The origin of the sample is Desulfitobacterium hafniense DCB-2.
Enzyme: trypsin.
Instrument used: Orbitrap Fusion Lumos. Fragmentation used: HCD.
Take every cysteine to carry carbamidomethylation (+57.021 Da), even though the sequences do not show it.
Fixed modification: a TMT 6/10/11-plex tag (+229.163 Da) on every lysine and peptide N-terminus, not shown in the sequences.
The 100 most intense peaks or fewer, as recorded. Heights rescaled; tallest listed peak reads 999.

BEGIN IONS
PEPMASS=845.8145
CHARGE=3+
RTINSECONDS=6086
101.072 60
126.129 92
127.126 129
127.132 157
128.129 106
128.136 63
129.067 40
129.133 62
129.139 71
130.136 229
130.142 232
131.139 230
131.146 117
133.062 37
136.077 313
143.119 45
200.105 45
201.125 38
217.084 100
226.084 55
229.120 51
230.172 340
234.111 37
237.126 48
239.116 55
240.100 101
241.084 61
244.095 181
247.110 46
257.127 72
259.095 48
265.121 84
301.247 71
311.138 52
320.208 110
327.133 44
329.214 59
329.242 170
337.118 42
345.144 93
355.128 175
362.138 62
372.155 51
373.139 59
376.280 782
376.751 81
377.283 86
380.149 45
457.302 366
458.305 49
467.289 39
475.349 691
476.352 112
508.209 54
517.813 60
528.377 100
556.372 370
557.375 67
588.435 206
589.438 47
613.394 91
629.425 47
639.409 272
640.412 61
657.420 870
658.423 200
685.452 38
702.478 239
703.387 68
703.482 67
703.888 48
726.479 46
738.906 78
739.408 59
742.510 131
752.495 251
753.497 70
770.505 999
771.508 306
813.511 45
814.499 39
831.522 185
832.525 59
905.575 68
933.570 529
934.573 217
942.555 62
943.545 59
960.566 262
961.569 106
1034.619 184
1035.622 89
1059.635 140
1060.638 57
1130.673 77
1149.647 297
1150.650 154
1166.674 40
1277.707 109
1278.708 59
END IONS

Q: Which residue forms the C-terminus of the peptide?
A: It is lysine (K).

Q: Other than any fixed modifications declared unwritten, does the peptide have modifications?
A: The answer is no.

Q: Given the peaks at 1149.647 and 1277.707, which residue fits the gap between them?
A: Subtraction gives 128.060, which matches the residue mass of glutamine (Q) (128.059).

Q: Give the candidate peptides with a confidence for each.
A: {"VQVTIYTDQQAVEENLVK": 0.99}

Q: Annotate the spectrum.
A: 376.280 [y(1)], 475.349 [y(2)], 588.435 [y(3)], 702.478 [y(4)], 831.522 [y(5)], 960.566 [y(6)], 1059.635 [y(7)], 1130.673 [y(8)], 329.242 [b(1)], 457.302 [b(2)], 556.372 [b(3)], 657.420 [b(4)], 770.505 [b(5)], 933.570 [b(6)], 1034.619 [b(7)], 1149.647 [b(8)], 1277.707 [b(9)], 685.452 [y(4)-NH3], 813.511 [y(5)-H2O], 814.499 [y(5)-NH3], 942.555 [y(6)-H2O], 943.545 [y(6)-NH3], 639.409 [b(4)-H2O], 752.495 [b(5)-H2O], 301.247 [a(1)], 528.377 [a(3)], 629.425 [a(4)], 742.510 [a(5)], 905.575 [a(6)], 200.105 [int. QA], 201.125 [int. VT], 217.084 [int. TD], 229.120 [int. VE], 237.126 [int. YT-CO], 241.084 [int. EE-H2O], 244.095 [int. DQ], 247.110 [int. YT-H2O], 257.127 [int. QQ], 259.095 [int. EE], 265.121 [int. YT], 327.133 [int. TDQ-H2O], 345.144 [int. TDQ], 355.128 [int. EEN-H2O], 362.138 [int. YTD-H2O], 372.155 [int. DQQ], 373.139 [int. EEN], 380.149 [int. YTD], 508.209 [int. YTDQ], 101.072 [Q immonium], 136.077 [Y immonium], 230.172 [tag ion], 126.129 [tag reporter], 127.126 [tag reporter], 127.132 [tag reporter], 128.129 [tag reporter], 128.136 [tag reporter], 129.133 [tag reporter], 129.139 [tag reporter], 130.136 [tag reporter], 130.142 [tag reporter], 131.139 [tag reporter], 131.146 [tag reporter], 377.283 [y(1)+i], 458.305 [b(2)+i], 476.352 [y(2)+i], 557.375 [b(3)+i], 589.438 [y(3)+i], 640.412 [b(4)-H2O+i], 658.423 [b(4)+i], 703.482 [y(4)+i], 753.497 [b(5)-H2O+i], 771.508 [b(5)+i], 832.525 [y(5)+i], 934.573 [b(6)+i], 961.569 [y(6)+i], 1035.622 [b(7)+i], 1060.638 [y(7)+i], 1150.650 [b(8)+i], 1278.708 [b(9)+i]

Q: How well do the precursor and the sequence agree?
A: Error in ppm: +8.6 (calculated m/z 845.8072).

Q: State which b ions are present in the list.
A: b1, b2, b3, b4, b5, b6, b7, b8 and b9.

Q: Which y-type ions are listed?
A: y1, y2, y3, y4, y5, y6, y7 and y8.

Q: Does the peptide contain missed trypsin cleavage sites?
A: No site was missed.